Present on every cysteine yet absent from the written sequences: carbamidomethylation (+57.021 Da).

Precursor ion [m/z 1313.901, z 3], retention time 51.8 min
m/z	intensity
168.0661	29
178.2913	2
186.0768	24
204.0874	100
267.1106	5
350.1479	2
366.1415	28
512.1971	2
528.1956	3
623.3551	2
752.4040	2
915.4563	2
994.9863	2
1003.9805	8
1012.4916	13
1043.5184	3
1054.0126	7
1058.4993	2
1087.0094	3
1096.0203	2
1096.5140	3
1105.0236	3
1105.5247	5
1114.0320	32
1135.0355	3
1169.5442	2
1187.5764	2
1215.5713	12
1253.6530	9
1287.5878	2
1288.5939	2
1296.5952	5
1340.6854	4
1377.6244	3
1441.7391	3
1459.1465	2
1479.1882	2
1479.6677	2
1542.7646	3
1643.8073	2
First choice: HENTTTSPIQYEFSLTR plus an N-glycan near 1915 Da; its composition is open, taking the precursor as the M+1 isotope peak
Assignment confidence: 90%
Competing matches: none close
Ion assignments:
168.0661	29	oxonium HexNAc-2H2O
178.2913	2	none
186.0768	24	oxonium HexNAc-H2O
204.0874	100	oxonium HexNAc
267.1106	5	b_2
350.1479	2	none
366.1415	28	oxonium HexHexNAc
512.1971	2	oxonium HexHexNAcFuc
528.1956	3	oxonium Hex2HexNAc
623.3551	2	y_5
752.4040	2	y_6
915.4563	2	y_7
994.9863	2	none
1003.9805	8	none
1012.4916	13	Y0^2+
1043.5184	3	y_8
1054.0126	7	none
1058.4993	2	none
1087.0094	3	none
1096.0203	2	none
1096.5140	3	none
1105.0236	3	none
1105.5247	5	none
1114.0320	32	Y1^2+
1135.0355	3	none
1169.5442	2	none
1187.5764	2	none
1215.5713	12	Y2^2+
1253.6530	9	y_10
1287.5878	2	none
1288.5939	2	Y2+Fuc^2+
1296.5952	5	Y3^2+
1340.6854	4	y_11
1377.6244	3	Y4^2+
1441.7391	3	y_12
1459.1465	2	none
1479.1882	2	none
1479.6677	2	none
1542.7646	3	y_13
1643.8073	2	y_14

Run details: The sample analysed here came from Zalophus californianus. Peptides were generated by digestion with trypsin. Spectra from Orbitrap Fusion Lumos.